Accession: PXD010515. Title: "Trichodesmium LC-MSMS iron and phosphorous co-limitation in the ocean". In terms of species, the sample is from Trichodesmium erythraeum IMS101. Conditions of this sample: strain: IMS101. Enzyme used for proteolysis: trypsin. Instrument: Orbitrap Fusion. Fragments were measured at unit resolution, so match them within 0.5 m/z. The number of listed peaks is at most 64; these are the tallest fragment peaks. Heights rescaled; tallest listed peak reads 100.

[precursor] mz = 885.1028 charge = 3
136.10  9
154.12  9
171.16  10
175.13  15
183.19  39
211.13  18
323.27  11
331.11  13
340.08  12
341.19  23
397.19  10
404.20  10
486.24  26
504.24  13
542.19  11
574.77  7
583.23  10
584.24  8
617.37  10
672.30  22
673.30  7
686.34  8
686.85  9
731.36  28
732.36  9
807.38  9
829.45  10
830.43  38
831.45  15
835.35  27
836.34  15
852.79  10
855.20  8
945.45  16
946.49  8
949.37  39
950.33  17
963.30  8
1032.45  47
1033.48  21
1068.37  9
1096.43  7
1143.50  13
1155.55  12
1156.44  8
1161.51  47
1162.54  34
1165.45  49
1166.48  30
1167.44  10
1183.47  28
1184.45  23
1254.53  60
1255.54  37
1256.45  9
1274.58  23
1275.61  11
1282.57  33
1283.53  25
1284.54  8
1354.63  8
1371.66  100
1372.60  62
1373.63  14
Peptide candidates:
  DRVDWYNFSVPIESDVNLTLDR (prob. 99%)
Modifications: none
Elemental formula: C118H177N31O39
Monoisotopic mass: 2652.2820 Da
Precursor error: +1.7 ppm
Bond coverage: 15 of 21
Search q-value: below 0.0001
Peak identities: 175.13 -> y_1 | 504.24 -> y_4 | 617.37 -> y_5 | 731.36 -> y_6 | 830.43 -> y_7 | 945.45 -> y_8 | 1032.45 -> y_9 | 1161.51 -> y_10 | 1274.58 -> y_11 | 1371.66 -> y_12 | 686.85 -> y_12++ | 852.79 -> y_15++ | 672.30 -> b_5 | 835.35 -> b_6 | 949.37 -> b_7 | 1096.43 -> b_8 | 1183.47 -> b_9 | 1282.57 -> b_10 | 855.20 -> b_14++ | 1143.50 -> y_10-H2O | 1354.63 -> y_12-NH3 | 1165.45 -> b_9-H2O | 807.38 -> a_6 | 1254.53 -> a_10 | 486.24 -> b_4 or y_4-H2O | 136.10 -> imm Y | 673.30 -> b_5 isotope | 732.36 -> y_6 isotope | 831.45 -> y_7 isotope | 836.34 -> b_6 isotope | 946.49 -> y_8 isotope | 950.33 -> b_7 isotope | 1033.48 -> y_9 isotope | 1162.54 -> y_10 isotope | 1166.48 -> b_9-H2O isotope | 1184.45 -> b_9 isotope | 1275.61 -> y_11 isotope | 1283.53 -> b_10 isotope | 1372.60 -> y_12 isotope